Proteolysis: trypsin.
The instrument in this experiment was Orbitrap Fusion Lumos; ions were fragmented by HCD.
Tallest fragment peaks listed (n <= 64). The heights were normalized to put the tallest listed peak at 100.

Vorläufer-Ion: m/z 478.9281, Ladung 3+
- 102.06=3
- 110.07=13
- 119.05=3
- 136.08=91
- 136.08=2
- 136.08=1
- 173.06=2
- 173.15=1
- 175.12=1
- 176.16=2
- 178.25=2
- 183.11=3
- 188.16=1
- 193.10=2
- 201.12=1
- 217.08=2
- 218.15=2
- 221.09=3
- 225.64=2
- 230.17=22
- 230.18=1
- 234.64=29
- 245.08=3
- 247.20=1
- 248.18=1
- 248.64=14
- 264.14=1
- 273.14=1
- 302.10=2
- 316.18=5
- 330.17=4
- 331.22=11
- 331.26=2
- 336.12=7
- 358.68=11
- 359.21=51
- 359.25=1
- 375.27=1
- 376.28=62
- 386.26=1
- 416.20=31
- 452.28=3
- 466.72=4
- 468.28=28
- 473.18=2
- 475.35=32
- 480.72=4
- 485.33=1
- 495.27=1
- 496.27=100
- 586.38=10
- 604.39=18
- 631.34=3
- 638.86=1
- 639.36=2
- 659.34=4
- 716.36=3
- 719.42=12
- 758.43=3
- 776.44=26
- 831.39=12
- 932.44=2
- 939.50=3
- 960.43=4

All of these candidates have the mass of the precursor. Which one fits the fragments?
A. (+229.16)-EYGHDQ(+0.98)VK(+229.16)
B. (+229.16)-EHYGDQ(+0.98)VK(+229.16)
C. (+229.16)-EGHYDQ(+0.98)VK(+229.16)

Result: B, (+229.16)-EHYGDQ(+0.98)VK(+229.16).

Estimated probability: 99%
Matched peaks:
b2	496.27
immonium Y	136.08
y1	376.28
b1	359.21
y2	475.35
b5 2+	416.20
a2	468.28
y5	776.44
cleaved tag	230.17
y3	604.39
b2 2+	248.64
immonium H	110.07
y4	719.42
b5	831.39
b4 2+	358.68
a1	331.22
y3-H2O	586.38
int. YGD	336.12
b3 2+	330.17
b6 2+	480.72
b3	659.34
b6	960.43
b4	716.36
int. YG	221.09
int. DQ(+0.98)	245.08
y6	939.50
a3	631.34
immonium E	102.06
y5-H2O	758.43
int. DQ(+0.98)-CO	217.08
int. GD	173.06
int. GDQ(+0.98)	302.10
a6	932.44
int. YG-CO	193.10
int. HYGD	473.18
y1-NH3	359.25